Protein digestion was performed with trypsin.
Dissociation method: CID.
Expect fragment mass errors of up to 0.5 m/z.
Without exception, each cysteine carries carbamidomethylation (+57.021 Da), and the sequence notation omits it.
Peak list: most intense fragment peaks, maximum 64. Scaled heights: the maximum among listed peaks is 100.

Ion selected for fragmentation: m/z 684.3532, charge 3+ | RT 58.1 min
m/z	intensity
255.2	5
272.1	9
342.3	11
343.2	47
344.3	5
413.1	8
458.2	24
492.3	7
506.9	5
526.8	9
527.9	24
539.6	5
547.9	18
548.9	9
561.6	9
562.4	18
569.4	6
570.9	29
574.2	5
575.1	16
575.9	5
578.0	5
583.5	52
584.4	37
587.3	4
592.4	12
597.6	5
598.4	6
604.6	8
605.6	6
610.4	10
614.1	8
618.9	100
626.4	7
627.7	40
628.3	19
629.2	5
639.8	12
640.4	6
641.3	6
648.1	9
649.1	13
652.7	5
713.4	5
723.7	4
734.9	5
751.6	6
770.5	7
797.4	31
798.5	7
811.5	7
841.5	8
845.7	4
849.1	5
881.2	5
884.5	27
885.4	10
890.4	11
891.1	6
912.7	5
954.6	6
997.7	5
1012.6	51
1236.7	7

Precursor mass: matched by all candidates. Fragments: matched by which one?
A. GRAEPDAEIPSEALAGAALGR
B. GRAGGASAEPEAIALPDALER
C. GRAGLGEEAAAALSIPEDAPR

GRAGLGEEAAAALSIPEDAPR, choice C. Matched b and y ions per candidate: 5 for A, 8 for B and 18 for C.

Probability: 0.99
Labelled peaks: y2-NH3 at 255.2; y2 at 272.1; b4 at 342.3; y3 at 343.2; y4 at 458.2; b11++ at 492.3; b12++ at 527.9; y5 at 587.3; b14-H2O++ at 618.9; b14++ at 627.7; y7 at 797.4; y7 13C at 798.5; b9 at 841.5; y8 at 884.5; y8 13C at 885.4; b19++ at 890.4; b14-H2O at 1236.7